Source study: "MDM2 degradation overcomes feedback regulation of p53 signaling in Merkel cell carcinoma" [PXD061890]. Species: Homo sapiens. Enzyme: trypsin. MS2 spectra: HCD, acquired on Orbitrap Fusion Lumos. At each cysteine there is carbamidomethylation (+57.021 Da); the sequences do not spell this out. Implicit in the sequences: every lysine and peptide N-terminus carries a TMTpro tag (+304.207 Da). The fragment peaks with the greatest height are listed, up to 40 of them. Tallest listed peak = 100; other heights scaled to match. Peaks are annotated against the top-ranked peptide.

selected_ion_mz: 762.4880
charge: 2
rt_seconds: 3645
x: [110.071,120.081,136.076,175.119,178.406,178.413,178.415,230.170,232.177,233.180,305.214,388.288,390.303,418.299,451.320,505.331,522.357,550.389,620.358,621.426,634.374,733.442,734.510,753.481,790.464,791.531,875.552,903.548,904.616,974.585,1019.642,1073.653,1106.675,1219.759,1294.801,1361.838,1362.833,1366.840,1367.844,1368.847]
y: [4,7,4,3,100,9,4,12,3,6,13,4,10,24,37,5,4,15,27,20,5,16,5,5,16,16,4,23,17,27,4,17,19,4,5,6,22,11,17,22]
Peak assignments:
  451.320 y(1)
  550.389 y(2)
  621.426 y(3)
  734.510 y(4)
  791.531 y(5)
  904.616 y(6)
  1019.642 y(7)
  1106.675 y(8)
  418.299 b(1)
  505.331 b(2)
  620.358 b(3)
  733.442 b(4)
  790.464 b(5)
  903.548 b(6)
  974.585 b(7)
  1073.653 b(8)
  390.303 a(1)
  875.552 a(6)
  753.481 precursor-H2O++
  305.214 intact tag
Possible sequences: {"ISDLGLAVK": "99%"}
Formula: C57[13C]14H124N12[15N]4O19; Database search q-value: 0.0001; Protein match: G protein-coupled receptor kinase 5 (GRK5, P34947); Location: 327-335; Species: Homo sapiens; Order not shown by the fragments: none